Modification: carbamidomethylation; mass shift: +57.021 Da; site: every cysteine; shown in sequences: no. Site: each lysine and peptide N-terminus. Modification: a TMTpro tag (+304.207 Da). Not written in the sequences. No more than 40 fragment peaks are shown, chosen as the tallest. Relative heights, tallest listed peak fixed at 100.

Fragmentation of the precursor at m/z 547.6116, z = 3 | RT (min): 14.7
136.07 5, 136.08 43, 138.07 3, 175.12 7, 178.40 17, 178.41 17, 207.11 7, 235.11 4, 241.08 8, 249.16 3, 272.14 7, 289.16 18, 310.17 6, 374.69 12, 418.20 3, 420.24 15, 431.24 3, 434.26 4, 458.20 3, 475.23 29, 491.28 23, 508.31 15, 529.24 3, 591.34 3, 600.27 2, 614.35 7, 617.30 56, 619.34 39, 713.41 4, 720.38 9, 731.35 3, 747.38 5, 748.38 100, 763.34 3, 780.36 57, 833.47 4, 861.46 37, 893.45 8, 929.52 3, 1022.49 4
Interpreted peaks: 136.08 = Imm-Y; 175.12 = y1; 207.11 = YA-CO internal; 235.11 = YA internal; 272.14 = y2-NH3; 289.16 = y2; 418.20 = y3; 420.24 = b1; 458.20 = y4-NH3; 475.23 = y4; 491.28 = b2; 529.24 = y5-NH3; 591.34 = a3; 600.27 = y6-NH3; 617.30 = y6; 619.34 = b3; 720.38 = a4; 731.35 = b4-NH3; 748.38 = b4; 763.34 = y7-NH3; 780.36 = y7; 833.47 = a5; 861.46 = b5; 893.45 = y8; 1022.49 = y9
Best hit: DAQELYAAGENR
How sure: 0.99
PTMs: only the fixed ones | Molecular formula: C63[13C]7H110N18[15N]2O25 | Calculated monoisotopic mass: 1639.8127 Da | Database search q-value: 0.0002 | Source protein: Annexin A11 (ANXA11, P50995) | Protein positions: 360-371 | Organism: Homo sapiens | Residues whose order the peaks leave open: none

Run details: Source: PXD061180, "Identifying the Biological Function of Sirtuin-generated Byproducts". Sampled organism(s): Homo sapiens. The study asks whether O-acetyl-ADP-ribose, a byproduct of sirtuin deacetylation, and related metabolites bind proteins. HCT116 cell lysates were treated with water or each metabolite, heated over a temperature gradient, and the soluble proteome was quantified in one TMTpro multiplex using a proteome integral solubility (PISA) assay. The runs are basic reversed-phase fractions of that single multiplex. Sample details: strain: HCT116; material: cell lysate; extract: soluble fraction after 48-58 °C heat gradient; multiplexed treatments: water control, O-acetyl-ADP-ribose, ADP-ribose, nicotinamide, NAD, AMP (1 mM each). enzyme=trypsin. Fragmentation was carried out by HCD, with Orbitrap Fusion Lumos as the instrument.